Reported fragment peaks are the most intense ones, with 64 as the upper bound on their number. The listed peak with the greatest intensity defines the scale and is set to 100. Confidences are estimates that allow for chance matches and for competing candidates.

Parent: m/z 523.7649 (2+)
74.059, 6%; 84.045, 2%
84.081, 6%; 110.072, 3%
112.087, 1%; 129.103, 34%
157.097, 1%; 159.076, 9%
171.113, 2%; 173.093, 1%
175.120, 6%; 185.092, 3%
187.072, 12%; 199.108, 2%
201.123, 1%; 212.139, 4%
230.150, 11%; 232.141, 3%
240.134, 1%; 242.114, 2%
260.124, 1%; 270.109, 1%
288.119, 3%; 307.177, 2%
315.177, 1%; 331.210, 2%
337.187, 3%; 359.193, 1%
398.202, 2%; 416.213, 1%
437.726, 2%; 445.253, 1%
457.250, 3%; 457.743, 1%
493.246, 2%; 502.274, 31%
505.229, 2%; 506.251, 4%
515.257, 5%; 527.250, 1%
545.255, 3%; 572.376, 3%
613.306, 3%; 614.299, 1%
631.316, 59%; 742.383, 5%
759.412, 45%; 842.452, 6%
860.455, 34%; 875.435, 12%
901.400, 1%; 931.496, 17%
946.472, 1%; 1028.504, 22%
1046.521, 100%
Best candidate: DATKEGNVGR
Confidence: very strong
Close rivals: none in contention
Explained intensity: 85%
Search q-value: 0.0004
Protein: Histone-lysine N-methyltransferase SETDB2 (SETDB2, Q96T68)
Protein positions: 639-648
Protein's organism: Homo sapiens
Neutral mass: 1045.515 Da
Order taken from the database: none
Assignments:
- 175.120: y1
- 232.141: y2
- 331.210: y3
- 445.253: y4
- 502.274: y5
- 631.316: y6
- 759.412: y7
- 860.455: y8
- 931.496: y9
- 187.072: b2
- 288.119: b3
- 416.213: b4
- 545.255: b5
- 613.306: y6-18
- 742.383: y7-17
- 842.452: y8-18
- 457.250: y9-18(2+)
- 457.743: y9-17(2+)
- 270.109: b3-18
- 398.202: b4-18
- 527.250: b5-18
- 159.076: a2
- 260.124: a3
- 515.257: precursor-17(2+)
- 1046.521: precursor
- 129.103: internal-VG-28
- 157.097: internal-VG
- 173.093: internal-AT
- 212.139: internal-TK-18
- 230.150: internal-TK
- 359.193: internal-TKE
- 74.059: immonium T
- 84.045: immonium E-18
- 84.081: immonium K-17
- 112.087: immonium R-17

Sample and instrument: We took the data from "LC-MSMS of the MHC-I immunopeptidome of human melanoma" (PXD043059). Species: Homo sapiens. Sample details: extract: MHC class I immunoprecipitated peptides. Note that the peptides were measured with no protease digestion. The peptides were measured on orbitrap.